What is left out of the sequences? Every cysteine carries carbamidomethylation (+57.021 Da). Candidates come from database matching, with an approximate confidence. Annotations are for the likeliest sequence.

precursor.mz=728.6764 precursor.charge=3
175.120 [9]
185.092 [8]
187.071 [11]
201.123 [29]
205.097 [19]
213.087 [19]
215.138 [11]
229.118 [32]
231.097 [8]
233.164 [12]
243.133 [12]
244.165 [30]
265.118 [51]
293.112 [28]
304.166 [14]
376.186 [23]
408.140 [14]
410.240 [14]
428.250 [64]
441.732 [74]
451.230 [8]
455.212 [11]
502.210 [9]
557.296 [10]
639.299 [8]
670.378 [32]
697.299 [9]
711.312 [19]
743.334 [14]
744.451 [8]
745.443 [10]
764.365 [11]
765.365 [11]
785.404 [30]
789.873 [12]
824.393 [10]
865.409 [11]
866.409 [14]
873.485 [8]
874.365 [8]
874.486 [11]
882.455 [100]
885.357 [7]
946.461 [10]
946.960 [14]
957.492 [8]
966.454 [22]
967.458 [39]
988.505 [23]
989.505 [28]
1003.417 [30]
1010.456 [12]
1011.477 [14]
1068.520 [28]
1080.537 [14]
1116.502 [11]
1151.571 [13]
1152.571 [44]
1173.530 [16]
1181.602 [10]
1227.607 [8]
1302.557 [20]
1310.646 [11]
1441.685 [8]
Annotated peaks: 185.092: internal PS; 187.071: internal GE; 201.123: internal DL-CO; 213.087: internal PD; 215.138: internal EI-CO; 229.118: internal DL; 243.133: internal EI; 244.165: y2; 265.118: a2; 293.112: b2; 408.140: b3; 410.240: y4-H2O; 428.250: y4; 441.732: y8++; 451.230: internal DVVH; 455.212: internal EPDL; 502.210: b8++; 557.296: y5; 639.299: internal PDLEPS; 670.378: y6; 743.334: b6; 785.404: y7; 789.873: y14++; 882.455: y8; 946.461: y17++; 946.960: y17++ M+1; 1003.417: b8; 1010.456: b18-H2O++; 1068.520: y10; 1116.502: b9; 1173.530: b10; 1181.602: y11; 1302.557: b11; 1310.646: y12; 1441.685: y13
Possible identities:
#1 YEDVVHMEIGEPDLEPSPK, probability 0.99
Modifications: none; Chemical formula: C96H146N22O34S; Theoretical neutral mass: 2183.0093 Da; Bonds covered: 14 of 18; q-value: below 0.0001; Source protein: Aminotransferase (AspC family) (aspC3, O66737); Protein positions: 22-40; Species: Aquifex aeolicus; Observed mass: 2183.007 Da; Order not shown by the fragments: Y1-E2, P16-S17, P18-K19

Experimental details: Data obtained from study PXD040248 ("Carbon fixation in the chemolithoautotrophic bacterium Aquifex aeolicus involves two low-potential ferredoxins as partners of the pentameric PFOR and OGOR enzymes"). The sample material stems from Aquifex aeolicus. Conditions of this sample: strain: VF5; material: cells; medium: SME mineral medium with thiosulfate under H2/CO2; time: late exponential phase; extract: total protein extract (5% SDS), S-Trap digestion. The proteins underwent trypsin digestion. Acquisition: HCD on Q Exactive.